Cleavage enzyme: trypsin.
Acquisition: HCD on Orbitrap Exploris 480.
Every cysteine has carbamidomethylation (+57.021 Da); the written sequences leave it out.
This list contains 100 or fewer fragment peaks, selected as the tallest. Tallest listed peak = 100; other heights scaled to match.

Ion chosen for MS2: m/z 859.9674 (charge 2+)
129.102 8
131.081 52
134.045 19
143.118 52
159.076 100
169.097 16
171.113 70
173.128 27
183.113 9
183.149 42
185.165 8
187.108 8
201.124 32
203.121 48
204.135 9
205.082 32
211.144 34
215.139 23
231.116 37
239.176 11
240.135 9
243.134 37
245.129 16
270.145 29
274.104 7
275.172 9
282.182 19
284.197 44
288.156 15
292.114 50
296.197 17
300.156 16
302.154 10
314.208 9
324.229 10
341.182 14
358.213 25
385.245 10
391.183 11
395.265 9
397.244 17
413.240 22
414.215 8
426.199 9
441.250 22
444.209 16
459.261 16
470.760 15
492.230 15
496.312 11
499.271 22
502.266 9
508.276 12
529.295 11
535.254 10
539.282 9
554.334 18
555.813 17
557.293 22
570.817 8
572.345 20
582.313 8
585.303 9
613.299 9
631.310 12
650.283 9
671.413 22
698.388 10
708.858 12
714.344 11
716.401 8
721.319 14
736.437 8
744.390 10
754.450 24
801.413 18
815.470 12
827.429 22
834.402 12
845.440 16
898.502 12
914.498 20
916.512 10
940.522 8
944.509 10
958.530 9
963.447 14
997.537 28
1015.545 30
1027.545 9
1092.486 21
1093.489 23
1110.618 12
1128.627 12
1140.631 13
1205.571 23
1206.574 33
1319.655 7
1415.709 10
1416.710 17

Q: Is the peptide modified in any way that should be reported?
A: No modification to report.

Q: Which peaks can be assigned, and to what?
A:
134.05: y1 +D
205.08: y2 +A
292.11: y3 +S
391.18: y4 +V
492.23: y5 +T
171.11: b2 +AV
284.20: b3 +I
413.24: b4 +E
557.29: b6 +GS
801.41: b8 +PF
914.50: b9 +I
1015.55: b10 +T
1128.63: b11 +L
274.10: y3-H2O
539.28: b6-H2O
997.54: b10-H2O
1110.62: b11-H2O
143.12: a2
385.25: a4
529.30: a6
270.15: int. TVS-H2O
288.16: int. TVS
296.20: int. TLV-H2O
300.16: int. IEG
314.21: int. TLV
358.21: int. PFI
459.26: int. PFIT
572.35: int. PFITL
671.41: int. PFITLV

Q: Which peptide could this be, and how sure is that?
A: AVIEGSPFITLVTVSAD
Chance of being right: 0.99

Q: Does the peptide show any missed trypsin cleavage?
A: None present.

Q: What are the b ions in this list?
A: b2, b3, b4, b6, b8, b9, b10 and b11.